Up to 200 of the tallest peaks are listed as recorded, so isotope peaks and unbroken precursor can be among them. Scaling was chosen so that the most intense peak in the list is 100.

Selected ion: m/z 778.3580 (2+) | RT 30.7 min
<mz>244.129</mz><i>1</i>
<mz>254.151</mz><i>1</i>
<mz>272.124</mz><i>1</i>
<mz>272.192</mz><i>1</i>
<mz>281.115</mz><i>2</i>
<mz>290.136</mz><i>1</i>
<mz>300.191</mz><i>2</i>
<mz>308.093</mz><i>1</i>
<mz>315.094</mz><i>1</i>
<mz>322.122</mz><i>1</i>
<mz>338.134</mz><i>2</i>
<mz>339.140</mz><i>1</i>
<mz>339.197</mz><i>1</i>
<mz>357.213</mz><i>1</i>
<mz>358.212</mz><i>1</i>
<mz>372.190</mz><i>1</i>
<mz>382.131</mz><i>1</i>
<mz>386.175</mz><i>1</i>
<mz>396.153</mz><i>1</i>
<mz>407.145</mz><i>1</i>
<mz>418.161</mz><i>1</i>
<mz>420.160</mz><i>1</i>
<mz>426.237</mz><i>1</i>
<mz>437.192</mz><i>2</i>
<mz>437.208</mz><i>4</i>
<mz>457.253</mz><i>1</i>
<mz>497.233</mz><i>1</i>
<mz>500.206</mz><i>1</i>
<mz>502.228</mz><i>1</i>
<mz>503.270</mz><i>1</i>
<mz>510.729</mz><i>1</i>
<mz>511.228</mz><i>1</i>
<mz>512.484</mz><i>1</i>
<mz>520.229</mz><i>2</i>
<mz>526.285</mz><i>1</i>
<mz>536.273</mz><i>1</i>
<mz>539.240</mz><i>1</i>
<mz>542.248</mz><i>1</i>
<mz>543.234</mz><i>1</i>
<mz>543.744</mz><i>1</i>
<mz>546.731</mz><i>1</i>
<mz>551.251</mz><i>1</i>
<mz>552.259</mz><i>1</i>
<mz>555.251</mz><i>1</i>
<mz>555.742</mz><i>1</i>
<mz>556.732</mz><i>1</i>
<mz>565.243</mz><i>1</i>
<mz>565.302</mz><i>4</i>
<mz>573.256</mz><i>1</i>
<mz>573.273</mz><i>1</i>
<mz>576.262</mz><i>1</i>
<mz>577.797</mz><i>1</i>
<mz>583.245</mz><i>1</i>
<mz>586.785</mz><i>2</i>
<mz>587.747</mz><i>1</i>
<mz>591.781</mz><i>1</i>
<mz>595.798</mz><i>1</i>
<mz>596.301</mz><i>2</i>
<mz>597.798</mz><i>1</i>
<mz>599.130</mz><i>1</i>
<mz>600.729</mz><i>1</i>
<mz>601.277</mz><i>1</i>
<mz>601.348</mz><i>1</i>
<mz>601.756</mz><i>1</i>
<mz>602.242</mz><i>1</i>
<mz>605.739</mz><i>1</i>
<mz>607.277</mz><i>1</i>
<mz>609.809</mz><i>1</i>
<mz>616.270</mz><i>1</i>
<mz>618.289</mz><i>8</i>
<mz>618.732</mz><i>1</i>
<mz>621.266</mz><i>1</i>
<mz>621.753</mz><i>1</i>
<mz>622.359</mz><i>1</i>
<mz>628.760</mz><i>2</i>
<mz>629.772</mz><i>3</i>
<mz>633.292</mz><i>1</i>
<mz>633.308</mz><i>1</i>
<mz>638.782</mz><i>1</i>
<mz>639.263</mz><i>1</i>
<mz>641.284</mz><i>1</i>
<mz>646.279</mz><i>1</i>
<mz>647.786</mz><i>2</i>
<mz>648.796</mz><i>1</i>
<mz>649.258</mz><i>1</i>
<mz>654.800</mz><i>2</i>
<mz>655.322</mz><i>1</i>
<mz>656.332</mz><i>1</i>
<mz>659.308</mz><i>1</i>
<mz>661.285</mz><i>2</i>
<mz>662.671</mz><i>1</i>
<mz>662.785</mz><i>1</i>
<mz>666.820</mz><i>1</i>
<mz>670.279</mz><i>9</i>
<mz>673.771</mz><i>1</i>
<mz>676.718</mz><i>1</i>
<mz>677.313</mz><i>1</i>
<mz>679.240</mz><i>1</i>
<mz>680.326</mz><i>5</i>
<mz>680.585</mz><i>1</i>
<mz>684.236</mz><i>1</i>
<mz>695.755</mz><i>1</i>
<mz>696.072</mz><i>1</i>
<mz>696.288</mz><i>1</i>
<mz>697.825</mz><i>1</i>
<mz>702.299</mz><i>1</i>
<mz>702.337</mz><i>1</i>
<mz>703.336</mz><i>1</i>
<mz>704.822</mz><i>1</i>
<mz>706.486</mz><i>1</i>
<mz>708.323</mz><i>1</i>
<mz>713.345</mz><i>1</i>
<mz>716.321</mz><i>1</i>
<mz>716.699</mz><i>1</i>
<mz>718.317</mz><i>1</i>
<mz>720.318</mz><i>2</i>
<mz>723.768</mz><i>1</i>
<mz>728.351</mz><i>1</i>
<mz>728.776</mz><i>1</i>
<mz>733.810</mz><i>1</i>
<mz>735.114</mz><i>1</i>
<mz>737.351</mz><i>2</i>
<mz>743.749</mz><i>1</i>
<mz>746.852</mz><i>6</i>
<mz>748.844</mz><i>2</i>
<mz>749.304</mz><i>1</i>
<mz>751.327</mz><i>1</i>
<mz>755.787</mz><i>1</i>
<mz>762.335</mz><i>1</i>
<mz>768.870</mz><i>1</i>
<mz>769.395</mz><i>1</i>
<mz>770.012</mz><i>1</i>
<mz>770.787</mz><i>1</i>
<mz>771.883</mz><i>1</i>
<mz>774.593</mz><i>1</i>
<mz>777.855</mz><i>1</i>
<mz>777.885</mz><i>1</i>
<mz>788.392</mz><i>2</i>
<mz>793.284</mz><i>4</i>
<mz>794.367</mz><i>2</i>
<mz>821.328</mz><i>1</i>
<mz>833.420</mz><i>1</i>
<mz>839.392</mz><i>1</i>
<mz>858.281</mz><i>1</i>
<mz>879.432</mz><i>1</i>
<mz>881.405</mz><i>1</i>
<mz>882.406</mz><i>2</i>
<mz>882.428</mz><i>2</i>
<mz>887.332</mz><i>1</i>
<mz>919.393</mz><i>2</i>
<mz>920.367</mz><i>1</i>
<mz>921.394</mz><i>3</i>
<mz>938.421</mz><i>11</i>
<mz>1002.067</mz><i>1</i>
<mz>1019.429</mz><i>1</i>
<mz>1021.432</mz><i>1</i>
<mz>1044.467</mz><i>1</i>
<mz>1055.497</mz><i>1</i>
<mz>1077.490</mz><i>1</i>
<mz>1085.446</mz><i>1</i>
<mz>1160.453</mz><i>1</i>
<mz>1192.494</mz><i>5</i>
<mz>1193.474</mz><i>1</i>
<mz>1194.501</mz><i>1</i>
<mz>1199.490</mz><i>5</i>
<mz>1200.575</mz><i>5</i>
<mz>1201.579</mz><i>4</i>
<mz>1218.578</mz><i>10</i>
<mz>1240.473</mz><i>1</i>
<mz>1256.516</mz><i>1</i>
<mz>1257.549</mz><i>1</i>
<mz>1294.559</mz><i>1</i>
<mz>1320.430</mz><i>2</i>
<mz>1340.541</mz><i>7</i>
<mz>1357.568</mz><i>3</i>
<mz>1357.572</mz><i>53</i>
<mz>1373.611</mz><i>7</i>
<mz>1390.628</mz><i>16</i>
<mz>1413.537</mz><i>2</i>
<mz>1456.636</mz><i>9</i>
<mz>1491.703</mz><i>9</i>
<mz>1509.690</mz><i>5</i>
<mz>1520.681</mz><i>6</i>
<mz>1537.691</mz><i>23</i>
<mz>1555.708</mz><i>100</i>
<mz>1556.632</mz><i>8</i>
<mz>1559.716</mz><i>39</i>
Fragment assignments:
ion	m/z
y2	281.115
y3	338.134
y4	437.208
y5	565.302
y6	680.326
y7	794.367
y8	881.405
y9	938.421
y10	1085.446
y10(2+)	543.234
y11	1199.490
y12	1256.516
y12(2+)	628.760
y13	1357.568
y14	1456.636
b3	300.191
b4	357.213
b6	618.289
b8	762.335
b12	1218.578
b14	1390.628
y9-17	921.394
y13-17	1340.541
y13-18(2+)	670.279
y14-17(2+)	720.318
b4-18	339.197
b11-18(2+)	551.251
b12-18	1200.575
b12-17(2+)	601.277
b14-17	1373.611
a3	272.192
parent	1555.708
int. VGD	272.124
int. VTGN	372.190
y3+i	339.140
b12-18+i	1201.579
Plausible peptides:
* VVTGNM(ox)GSNDKVGDF (prob. 99%)
PTMs: oxidation on M6
Elemental formula: C64H102N18O25S
Theoretical neutral mass: 1554.6984 Da
Precursor mass error: +1.9 ppm
Cleavages seen: 14 of 14
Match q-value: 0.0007
Protein: Desmoglein-1 (DSG1, Q02413)
Taxon: Homo sapiens
Measured neutral mass: 1554.701 Da
Stretches of unproven order: none

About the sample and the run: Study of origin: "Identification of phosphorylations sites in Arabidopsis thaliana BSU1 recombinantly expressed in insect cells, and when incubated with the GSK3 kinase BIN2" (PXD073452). Origin (species): Arabidopsis thaliana. Protease used: chymotrypsin.